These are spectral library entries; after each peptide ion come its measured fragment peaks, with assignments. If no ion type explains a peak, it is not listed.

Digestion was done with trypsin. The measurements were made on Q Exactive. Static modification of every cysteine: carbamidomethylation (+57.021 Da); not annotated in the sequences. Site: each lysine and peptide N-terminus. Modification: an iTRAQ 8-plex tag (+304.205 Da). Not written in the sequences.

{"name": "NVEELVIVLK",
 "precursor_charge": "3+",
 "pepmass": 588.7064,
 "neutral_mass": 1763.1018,
 "peaks": [[102.0551, 20, "immonium E"], [185.1644, 28, "internal LV-CO"], [201.1227, 5, "internal VE-CO"], [213.1593, 15, "internal LV"], [229.1176, 5, "internal VE"], [259.0923, 14, "internal EE"], [305.2087, 16, "tag ion"], [419.2501, 31, "b1"], [451.3144, 96, "y1"], [490.3246, 7, "a2"], [518.3188, 28, "b2"], [564.3983, 72, "y2"], [647.3623, 29, "b3"], [663.4657, 32, "y3"], [748.4068, 7, "a4"], [776.4058, 100, "b4"], [776.5453, 14, "y4"], [861.4896, 6, "a5"], [889.4874, 79, "b5"], [988.5569, 51, "b6"], [1101.6406, 11, "b7"]]}
Estimated confidence: confident, 99%

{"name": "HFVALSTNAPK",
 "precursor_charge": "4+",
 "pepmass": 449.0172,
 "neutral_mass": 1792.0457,
 "peaks": [[110.0715, 19, "immonium H"], [221.6377, 28, "b1++"], [274.6873, 43, "y2++"], [295.1715, 42, "b2++"], [305.2087, 14, "tag ion"], [344.7055, 38, "b3++"], [380.2237, 84, "b4++"], [414.2697, 4, "a1"], [436.7664, 12, "b5++"], [442.2692, 37, "b1"], [451.3146, 100, "y1"], [471.2783, 15, "b6-H2O++"], [548.3680, 40, "y2"], [589.3351, 13, "b2"], [688.4038, 11, "b3"], [759.4455, 15, "b4"], [872.5219, 3, "b5"]]}
Estimated confidence: confident, 99%